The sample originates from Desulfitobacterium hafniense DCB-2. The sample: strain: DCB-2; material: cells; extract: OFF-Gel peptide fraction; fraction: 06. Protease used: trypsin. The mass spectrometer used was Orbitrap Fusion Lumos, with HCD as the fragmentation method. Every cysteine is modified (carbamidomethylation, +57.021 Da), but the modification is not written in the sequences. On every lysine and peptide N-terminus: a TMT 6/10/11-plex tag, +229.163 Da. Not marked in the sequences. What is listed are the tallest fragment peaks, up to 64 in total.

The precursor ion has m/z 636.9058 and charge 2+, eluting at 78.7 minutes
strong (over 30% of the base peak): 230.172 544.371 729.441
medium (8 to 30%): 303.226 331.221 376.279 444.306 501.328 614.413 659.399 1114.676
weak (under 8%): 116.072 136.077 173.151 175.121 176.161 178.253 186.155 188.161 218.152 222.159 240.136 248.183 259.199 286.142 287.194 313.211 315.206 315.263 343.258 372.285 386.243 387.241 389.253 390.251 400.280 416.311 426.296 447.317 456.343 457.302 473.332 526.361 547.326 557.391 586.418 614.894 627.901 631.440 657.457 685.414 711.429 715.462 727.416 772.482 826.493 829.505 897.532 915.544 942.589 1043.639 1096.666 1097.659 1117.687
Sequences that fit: {"TLGIDPAK": "99%"}
Calculated mass: 1271.7855 Da | Backbone bonds with an ion: 7 of 7 | Protein match: Acetyl-CoA acetyltransferase (Dhaf_4531, B8FWN4) | Position in protein: 321-328 | Species: Desulfitobacterium hafniense | Precursor neutral mass: 1271.797 Da | Order not fixed by the main ion series: none
Assigned peaks:
376.279: y(1)+
447.317: y(2)+
544.371: y(3)+
659.399: y(4)+
772.482: y(5)+
829.505: y(6)+
942.589: y(7)+
331.221: b(1)+
444.306: b(2)+
501.328: b(3)+
614.413: b(4)+
729.441: b(5)+
826.493: b(6)+
897.532: b(7)+
526.361: y(3)-H2O+
426.296: b(2)-H2O+
711.429: b(5)-H2O+
303.226: a(1)+
416.311: a(2)+
473.332: a(3)+
586.418: a(4)+
627.901: p-H2O++
286.142: int(GID)
230.172: intact tag